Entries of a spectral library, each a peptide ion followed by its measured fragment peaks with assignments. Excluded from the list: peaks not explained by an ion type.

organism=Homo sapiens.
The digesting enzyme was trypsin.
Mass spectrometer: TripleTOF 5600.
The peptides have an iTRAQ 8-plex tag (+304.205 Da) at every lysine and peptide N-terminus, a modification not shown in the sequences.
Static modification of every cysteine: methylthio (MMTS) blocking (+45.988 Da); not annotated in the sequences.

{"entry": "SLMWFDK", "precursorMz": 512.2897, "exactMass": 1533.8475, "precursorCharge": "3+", "data": [[159.093, 70.4, "imm(W)"], [392.245, 29.3, "b1"], [451.313, 100.0, "y1"], [477.329, 14.7, "a2"], [487.313, 26.5, "b2-H2O"], [505.329, 38.4, "b2"], [566.350, 41.1, "y2"], [636.364, 35.4, "b3"], [713.424, 14.5, "y3"], [822.448, 14.7, "b4"]]}
How sure: secure

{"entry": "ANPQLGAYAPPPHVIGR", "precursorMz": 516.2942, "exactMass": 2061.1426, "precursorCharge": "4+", "data": [[110.072, 13.5, "imm(H)"], [136.076, 95.2, "imm(Y)"], [171.114, 8.3, "LG internal"], [175.120, 11.6, "y1"], [198.125, 5.6, "PQ-CO internal"], [226.119, 34.3, "PQ internal"], [232.138, 6.4, "y2"], [237.137, 8.8, "HV internal"], [242.148, 6.2, "QL internal"], [305.213, 12.9, "tag ion"], [345.227, 10.5, "y3"], [376.249, 39.9, "b1"], [431.239, 10.6, "PPHV internal"], [444.287, 15.5, "y4"], [462.299, 8.4, "a2"], [490.293, 100.0, "b2"], [581.354, 16.9, "y5"], [678.407, 32.8, "y6"], [715.408, 20.8, "b4"], [758.441, 7.3, "y7-NH3"], [775.457, 24.5, "y7"], [872.509, 76.3, "y8"], [943.533, 5.2, "y9"]]}
How sure: secure